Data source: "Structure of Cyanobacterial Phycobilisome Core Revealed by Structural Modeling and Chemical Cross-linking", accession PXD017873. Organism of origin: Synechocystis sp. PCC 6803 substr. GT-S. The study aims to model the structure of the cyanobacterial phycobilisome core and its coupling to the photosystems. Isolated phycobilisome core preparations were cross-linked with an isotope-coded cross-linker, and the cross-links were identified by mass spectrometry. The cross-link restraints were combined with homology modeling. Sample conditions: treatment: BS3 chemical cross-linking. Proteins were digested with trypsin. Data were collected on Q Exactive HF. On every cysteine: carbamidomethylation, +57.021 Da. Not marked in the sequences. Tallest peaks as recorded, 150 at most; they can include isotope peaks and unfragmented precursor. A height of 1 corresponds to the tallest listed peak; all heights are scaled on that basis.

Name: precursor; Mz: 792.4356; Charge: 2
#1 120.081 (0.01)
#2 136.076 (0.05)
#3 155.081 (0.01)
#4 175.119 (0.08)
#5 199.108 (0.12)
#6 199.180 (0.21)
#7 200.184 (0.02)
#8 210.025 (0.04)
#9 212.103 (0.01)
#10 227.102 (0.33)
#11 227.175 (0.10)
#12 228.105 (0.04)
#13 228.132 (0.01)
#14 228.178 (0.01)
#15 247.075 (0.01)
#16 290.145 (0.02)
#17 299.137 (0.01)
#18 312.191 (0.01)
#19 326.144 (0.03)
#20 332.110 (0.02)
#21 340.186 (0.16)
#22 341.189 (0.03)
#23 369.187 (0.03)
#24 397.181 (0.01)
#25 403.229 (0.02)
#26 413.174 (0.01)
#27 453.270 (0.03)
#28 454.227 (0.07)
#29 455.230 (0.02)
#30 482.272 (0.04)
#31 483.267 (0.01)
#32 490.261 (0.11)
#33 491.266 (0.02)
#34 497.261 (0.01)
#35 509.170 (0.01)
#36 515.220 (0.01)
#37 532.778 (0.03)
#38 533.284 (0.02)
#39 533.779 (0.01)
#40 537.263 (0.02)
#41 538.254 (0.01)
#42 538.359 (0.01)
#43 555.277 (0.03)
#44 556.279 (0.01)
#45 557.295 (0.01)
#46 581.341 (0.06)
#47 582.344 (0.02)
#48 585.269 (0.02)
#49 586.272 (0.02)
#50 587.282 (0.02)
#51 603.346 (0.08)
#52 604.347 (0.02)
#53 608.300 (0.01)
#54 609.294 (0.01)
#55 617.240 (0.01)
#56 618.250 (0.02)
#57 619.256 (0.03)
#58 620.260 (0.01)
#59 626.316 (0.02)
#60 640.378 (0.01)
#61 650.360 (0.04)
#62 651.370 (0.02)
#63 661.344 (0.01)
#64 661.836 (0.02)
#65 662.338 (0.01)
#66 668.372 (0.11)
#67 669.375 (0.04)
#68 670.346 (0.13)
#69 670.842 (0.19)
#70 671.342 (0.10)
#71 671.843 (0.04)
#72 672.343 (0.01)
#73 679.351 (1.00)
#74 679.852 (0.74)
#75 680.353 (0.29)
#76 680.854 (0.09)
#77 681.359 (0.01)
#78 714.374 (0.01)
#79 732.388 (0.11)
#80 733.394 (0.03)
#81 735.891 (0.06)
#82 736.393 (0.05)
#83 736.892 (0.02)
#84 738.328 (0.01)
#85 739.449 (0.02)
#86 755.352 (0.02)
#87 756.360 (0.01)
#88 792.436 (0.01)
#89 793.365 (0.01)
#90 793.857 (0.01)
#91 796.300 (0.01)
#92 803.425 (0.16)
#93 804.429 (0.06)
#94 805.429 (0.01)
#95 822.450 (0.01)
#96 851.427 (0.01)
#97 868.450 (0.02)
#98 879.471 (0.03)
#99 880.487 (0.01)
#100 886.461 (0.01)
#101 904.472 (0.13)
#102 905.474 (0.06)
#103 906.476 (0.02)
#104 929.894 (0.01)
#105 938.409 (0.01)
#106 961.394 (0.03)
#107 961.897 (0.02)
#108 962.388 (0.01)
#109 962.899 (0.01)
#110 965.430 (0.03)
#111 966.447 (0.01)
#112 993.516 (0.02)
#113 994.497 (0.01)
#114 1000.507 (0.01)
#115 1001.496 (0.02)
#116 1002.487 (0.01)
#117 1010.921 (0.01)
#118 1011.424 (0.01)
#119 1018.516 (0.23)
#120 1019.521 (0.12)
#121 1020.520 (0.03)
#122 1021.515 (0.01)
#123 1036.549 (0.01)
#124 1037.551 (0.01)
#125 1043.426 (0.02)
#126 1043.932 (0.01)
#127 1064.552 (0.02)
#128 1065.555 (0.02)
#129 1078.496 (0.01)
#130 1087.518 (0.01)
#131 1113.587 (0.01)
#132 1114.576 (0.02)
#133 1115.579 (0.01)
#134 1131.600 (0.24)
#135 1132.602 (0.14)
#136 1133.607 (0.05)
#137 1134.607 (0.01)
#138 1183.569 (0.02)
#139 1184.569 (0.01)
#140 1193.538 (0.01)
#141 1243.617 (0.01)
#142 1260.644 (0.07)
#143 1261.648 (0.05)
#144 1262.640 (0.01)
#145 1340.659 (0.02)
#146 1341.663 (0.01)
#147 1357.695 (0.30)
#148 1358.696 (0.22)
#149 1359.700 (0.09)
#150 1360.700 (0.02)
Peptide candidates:
  ILPELNTAEISLDR: 0.99
Modifications: none; Monoisotopic mass: 1582.8566 Da; Intensity explained: 81%; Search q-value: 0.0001; Protein: Pyruvate dehydrogenase E1 component subunit alpha (pdhA, P74490); Position in protein: 6-19
Peaks accounted for:
ion	m/z
y1+	175.12
y2+	290.15
y3+	403.23
y4+	490.26
y5+	603.35
y6+	732.39
y7+	803.43
y8+	904.47
y9+	1018.52
y10+	1131.60
y11+	1260.64
y12+	1357.70
y12++	679.35
y13++	735.89
b2+	227.18
b4+	453.27
y6-H2O+	714.37
y8-H2O+	886.46
y9-H2O+	1000.51
y9-NH3+	1001.50
y10-H2O+	1113.59
y10-NH3+	1114.58
y10-H2O++	557.30
y11-NH3+	1243.62
y12-NH3+	1340.66
y12-H2O++	670.35
y12-NH3++	670.84
a2+	199.18
p++	792.44
internal PE-CO	199.11
internal PE	227.10
internal LN	228.13
internal LPE	340.19
internal PELN	454.23
internal PELNT	555.28
internal PELNTA	626.32
a2+ isotope	200.18
internal PE isotope	228.11
b2+ isotope	228.18
internal LPE isotope	341.19
internal PELN isotope	455.23
y4+ isotope	491.27
internal PELNT isotope	556.28
y5+ isotope	604.35
y12-NH3++ isotope	671.34
y12-NH3++ 2nd isotope	671.84
y12-NH3++ 3rd isotope	672.34
y12++ isotope	679.85
y12++ 2nd isotope	680.35
y12++ 3rd isotope	680.85
y6+ isotope	733.39
y13++ isotope	736.39
y13++ 2nd isotope	736.89
y7+ isotope	804.43
y7+ 2nd isotope	805.43
y8+ isotope	905.47
y8+ 2nd isotope	906.48
y9+ isotope	1019.52
y9+ 2nd isotope	1020.52
y9+ 3rd isotope	1021.52
y10-NH3+ isotope	1115.58
y10+ isotope	1132.60
y10+ 2nd isotope	1133.61
y10+ 3rd isotope	1134.61
y11+ isotope	1261.65
y12-NH3+ isotope	1341.66
y12+ isotope	1358.70
y12+ 2nd isotope	1359.70
y12+ 3rd isotope	1360.70